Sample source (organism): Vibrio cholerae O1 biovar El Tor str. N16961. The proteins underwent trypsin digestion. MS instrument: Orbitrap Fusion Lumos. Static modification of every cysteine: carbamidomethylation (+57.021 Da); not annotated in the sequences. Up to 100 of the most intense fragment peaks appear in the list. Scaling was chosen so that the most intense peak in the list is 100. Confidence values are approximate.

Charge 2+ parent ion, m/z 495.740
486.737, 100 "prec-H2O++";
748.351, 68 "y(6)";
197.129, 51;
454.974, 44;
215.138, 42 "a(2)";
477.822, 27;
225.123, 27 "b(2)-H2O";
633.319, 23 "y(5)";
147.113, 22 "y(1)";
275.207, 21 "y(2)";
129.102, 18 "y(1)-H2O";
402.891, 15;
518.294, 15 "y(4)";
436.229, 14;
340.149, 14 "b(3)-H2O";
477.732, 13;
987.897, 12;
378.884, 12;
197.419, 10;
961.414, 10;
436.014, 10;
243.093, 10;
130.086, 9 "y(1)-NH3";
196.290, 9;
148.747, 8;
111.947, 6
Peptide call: ELDDNEKK
Reliability: 0.99
Other candidates: none found
Mods: none | Elemental formula: C40H67N11O18 | Precursor neutral mass: 989.465 Da | Order not shown by the fragments: E1-L2, N5-E6